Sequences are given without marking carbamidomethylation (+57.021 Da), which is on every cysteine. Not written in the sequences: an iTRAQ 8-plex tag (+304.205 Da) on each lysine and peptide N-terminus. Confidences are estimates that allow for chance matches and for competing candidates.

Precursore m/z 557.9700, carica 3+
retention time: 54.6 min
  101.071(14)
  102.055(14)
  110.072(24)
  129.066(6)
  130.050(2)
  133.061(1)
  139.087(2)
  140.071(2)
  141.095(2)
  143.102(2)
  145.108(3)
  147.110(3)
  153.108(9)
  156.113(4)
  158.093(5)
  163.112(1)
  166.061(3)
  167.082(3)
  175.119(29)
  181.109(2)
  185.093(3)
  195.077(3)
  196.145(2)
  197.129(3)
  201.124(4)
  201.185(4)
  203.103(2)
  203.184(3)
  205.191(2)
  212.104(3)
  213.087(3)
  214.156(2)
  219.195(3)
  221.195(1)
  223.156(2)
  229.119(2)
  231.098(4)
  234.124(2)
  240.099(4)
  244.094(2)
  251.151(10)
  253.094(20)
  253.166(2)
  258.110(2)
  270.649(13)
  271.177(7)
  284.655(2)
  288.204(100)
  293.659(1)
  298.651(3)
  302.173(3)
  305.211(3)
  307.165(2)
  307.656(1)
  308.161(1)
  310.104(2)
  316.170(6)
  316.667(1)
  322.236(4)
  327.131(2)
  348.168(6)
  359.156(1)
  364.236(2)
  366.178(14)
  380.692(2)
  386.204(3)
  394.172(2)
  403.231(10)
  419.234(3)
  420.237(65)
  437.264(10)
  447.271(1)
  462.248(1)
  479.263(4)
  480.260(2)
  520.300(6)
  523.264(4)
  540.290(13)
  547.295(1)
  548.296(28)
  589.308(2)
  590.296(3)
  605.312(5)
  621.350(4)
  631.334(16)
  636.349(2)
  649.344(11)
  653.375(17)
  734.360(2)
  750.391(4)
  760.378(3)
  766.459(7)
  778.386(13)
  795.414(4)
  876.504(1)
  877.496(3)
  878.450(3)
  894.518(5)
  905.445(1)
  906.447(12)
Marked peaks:
mz,ion
175.12,y1+
288.20,y2+
403.23,y3+
540.29,y4+
270.65,y4++
653.38,y5+
766.46,y6+
894.52,y7+
420.24,b1+
548.30,b2+
649.34,b3+
778.39,b4+
906.45,b5+
158.09,y1-NH3+
271.18,y2-NH3+
386.20,y3-NH3+
523.26,y4-NH3+
636.35,y5-NH3+
876.50,y7-H2O+
877.50,y7-NH3+
631.33,b3-H2O+
760.38,b4-H2O+
520.30,a2+
621.35,a3+
750.39,a4+
878.45,a5+
201.12,internal DI-CO
203.10,internal TE-CO
213.09,internal TE-H2O
223.16,internal LH-CO
229.12,internal DI
231.10,internal TE
240.10,internal EQ-H2O
251.15,internal LH
253.09,internal HD
258.11,internal EQ
359.16,internal QTE
364.24,internal ILH
366.18,internal LHD
479.26,internal ILHD
101.07,imm(Q)
102.06,imm(E)
110.07,imm(H)
305.21,cleaved tag
480.26,internal ILHD isotope
Best match: DQTEQILHDIR 99%
Elemental formula: C64[13C]7H118N21[15N]O24 | Calculated monoisotopic mass: 1670.8895 Da | Error: -0.8 ppm | Explained intensity: 77% | Cleavages seen: 10 of 10

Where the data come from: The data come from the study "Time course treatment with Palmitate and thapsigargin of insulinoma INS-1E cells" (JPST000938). Source organism: Rattus rattus. The sample: material: INS-1E insulinoma cells; strain: INS-1E. The protease here was trypsin. Fragmentation: HCD; instrument: LTQ Orbitrap Velos.